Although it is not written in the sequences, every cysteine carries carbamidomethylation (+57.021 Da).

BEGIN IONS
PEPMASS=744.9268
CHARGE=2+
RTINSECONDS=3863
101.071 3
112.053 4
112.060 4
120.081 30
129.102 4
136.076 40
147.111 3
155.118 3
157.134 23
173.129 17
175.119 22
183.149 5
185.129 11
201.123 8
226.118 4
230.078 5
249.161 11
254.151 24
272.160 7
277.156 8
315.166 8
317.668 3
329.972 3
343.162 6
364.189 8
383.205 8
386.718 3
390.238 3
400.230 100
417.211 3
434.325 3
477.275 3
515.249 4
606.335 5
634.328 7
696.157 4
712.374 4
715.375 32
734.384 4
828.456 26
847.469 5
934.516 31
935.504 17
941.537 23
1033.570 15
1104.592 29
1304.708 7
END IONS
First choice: AISIYLLSLDPQR (prob. 0.99)
Modified residues: none
Mass error: +2.9 ppm
Explained intensity: 68%
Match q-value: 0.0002
Neutral mass: 1487.839 Da
Assignments: 101.071 -> imm. Q, 136.076 -> imm. Y, 157.134 -> a2, 173.129 -> internal IS-CO, 175.119 -> y1, 185.129 -> b2, 201.123 -> internal IS, 226.118 -> internal PQ, 249.161 -> internal IY-CO, 254.151 -> b3-H2O, 272.160 -> b3, 277.156 -> internal IY, 383.205 -> y3-NH3, 390.238 -> internal IYL, 400.230 -> y3, 515.249 -> y4, 715.375 -> y6, 828.456 -> y7, 941.537 -> y8, 1104.592 -> y9, 1304.708 -> y11

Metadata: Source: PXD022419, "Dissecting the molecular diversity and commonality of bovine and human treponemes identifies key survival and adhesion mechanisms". Conditions of this sample: organism: Treponema pedis; material: cell pellet. The peptides come from proteins digested with trypsin. Source instrument: Q Exactive.